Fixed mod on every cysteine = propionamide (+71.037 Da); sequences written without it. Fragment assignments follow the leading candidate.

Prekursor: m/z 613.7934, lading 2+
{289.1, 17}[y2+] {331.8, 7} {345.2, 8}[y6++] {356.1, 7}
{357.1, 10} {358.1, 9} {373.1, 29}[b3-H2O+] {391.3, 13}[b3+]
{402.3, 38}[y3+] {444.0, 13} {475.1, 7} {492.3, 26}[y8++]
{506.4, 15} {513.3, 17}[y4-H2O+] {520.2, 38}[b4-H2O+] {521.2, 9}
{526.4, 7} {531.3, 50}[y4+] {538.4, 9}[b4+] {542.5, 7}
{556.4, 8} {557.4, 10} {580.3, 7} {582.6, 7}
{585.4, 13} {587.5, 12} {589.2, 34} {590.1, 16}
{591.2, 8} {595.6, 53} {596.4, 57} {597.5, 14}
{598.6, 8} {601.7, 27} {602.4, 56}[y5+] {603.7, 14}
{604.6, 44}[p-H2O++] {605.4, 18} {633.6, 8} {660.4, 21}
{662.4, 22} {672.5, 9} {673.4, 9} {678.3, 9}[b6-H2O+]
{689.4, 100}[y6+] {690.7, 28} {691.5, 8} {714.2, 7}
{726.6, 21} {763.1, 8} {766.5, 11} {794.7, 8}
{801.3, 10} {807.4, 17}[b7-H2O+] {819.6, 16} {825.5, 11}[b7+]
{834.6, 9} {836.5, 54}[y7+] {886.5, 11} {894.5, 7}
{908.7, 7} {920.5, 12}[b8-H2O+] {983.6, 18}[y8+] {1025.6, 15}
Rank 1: ENFFSAELNR, 99%
PTMs: none | Chemical formula: C54H79N15O18 | Precursor mass error: -0.4 ppm | Intensity explained: 47% | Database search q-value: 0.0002 | Residues the ladder does not order: E1-N2, N9-R10

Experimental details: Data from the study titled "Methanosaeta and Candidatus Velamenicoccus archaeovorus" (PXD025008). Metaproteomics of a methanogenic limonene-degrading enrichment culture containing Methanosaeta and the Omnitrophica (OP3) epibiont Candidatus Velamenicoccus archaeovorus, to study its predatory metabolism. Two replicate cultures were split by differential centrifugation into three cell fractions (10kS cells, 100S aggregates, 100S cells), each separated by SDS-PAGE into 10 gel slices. The sample: run type: fraction series; organism: Methanosaeta and Candidatus Velamenicoccus archaeovorus (enrichment culture); material: cells; medium: methanogenic medium with limonene as carbon source; extract: 10 000 S pellet (10kS cells); fraction: gel slice 04. Proteolytic enzyme: trypsin. Which instrument and fragmentation? LTQ Orbitrap Velos and CID. The fragment scans are low resolution (about ±0.5 m/z).